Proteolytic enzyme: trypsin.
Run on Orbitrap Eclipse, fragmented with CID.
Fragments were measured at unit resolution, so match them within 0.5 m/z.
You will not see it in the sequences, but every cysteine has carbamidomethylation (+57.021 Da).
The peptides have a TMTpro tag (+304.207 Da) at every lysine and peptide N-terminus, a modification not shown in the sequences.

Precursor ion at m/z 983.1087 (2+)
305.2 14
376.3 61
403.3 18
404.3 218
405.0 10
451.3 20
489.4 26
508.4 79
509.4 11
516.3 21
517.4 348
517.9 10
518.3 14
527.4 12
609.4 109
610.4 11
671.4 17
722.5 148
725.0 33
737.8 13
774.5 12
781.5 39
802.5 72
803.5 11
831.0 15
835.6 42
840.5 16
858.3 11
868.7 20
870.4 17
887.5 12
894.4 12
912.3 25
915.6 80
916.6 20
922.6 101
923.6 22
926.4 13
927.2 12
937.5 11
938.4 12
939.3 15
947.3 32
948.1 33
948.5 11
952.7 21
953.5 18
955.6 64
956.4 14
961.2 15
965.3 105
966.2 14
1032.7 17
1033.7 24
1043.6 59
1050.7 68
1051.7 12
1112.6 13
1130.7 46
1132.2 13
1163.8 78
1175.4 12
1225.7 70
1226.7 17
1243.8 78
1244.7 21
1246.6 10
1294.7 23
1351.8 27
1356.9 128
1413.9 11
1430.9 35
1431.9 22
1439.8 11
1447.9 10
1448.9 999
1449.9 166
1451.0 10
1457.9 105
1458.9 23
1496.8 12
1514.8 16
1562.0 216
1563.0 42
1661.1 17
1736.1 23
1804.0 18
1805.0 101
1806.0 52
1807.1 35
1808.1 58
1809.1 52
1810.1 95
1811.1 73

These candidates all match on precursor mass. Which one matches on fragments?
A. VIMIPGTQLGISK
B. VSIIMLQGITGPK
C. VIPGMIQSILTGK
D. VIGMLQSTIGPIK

Final answer: C, VIPGMIQSILTGK. How many b and y ions match? 11 for A, 7 for B, 25 for C and 9 for D.

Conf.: 0.99
Explained peaks:
451.3,y(1)
508.4,y(2)
609.4,y(3)
722.5,y(4)
835.6,y(5)
922.6,y(6)
1050.7,y(7)
1163.8,y(8)
1294.7,y(9)
1351.8,y(10)
1448.9,y(11)
725.0,y(11)++
1562.0,y(12)
781.5,y(12)++
404.3,b(1)
517.4,b(2)
802.5,b(5)
915.6,b(6)
1043.6,b(7)
1130.7,b(8)
1243.8,b(9)
1356.9,b(10)
1457.9,b(11)
1033.7,y(7)-NH3
1430.9,y(11)-H2O
1225.7,b(9)-H2O
376.3,a(1)
489.4,a(2)
509.4,y(2) iso1
610.4,y(3) iso1
803.5,b(5) iso1
916.6,b(6) iso1
923.6,y(6) iso1
1051.7,y(7) iso1
1244.7,b(9) iso1
1449.9,y(11) iso1
1458.9,b(11) iso1
1563.0,y(12) iso1